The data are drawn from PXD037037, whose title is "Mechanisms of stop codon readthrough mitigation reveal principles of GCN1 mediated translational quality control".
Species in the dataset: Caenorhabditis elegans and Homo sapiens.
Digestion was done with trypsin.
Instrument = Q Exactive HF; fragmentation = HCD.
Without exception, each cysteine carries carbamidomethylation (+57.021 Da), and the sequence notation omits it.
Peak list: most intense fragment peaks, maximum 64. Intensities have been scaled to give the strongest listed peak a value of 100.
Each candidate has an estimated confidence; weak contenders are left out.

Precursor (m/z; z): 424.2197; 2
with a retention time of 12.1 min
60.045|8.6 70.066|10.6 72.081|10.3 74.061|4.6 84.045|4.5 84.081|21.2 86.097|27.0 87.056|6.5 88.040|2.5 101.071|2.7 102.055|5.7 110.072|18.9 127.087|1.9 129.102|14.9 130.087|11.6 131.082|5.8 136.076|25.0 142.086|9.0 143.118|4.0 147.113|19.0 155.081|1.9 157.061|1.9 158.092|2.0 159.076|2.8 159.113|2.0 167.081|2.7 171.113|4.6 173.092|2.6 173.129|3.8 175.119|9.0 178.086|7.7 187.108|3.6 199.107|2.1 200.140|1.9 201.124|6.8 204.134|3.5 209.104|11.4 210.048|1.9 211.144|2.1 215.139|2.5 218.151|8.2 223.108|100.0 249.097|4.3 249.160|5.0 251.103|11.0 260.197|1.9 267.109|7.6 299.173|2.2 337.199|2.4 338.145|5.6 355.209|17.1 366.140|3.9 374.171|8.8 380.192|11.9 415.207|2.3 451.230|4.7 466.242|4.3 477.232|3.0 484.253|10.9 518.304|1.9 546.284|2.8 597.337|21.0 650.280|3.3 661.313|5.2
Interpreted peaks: a2 at 223.108, imm L/I at 86.097, imm Y at 136.076, imm K-NH3 at 84.081, y5 at 597.337, y1 at 147.113, imm H at 110.072, y3 at 355.209, y1-H2O at 129.102, int(IEH) at 380.192, y1-NH3 at 130.087, int(HA) at 209.104, b2 at 251.103, y4 at 484.253, a1 at 60.045, y2 at 218.151, int(EH) at 267.109, y2-NH3 at 201.124, imm E at 102.055, int(EHA) at 338.145, int(IEHA) at 451.230, imm E-H2O at 84.045, y4-H2O at 466.242, int(EH-H2O) at 249.097, y3-H2O at 337.199, y5++ at 299.173, y2-H2O at 200.140
Candidate: SYIEHAK
Assignment confidence: firm, 99%
Molecular formula: C38H58N10O12; Precursor mass error: +1.5 ppm; Explained intensity: 72%; Cleavages seen: 5 of 6; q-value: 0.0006; From protein: Up-regulated in Daf-2 domain-containing protein (pud-1.2, G5EET8); Protein's organism: Caenorhabditis elegans; Observed mass: 846.425 Da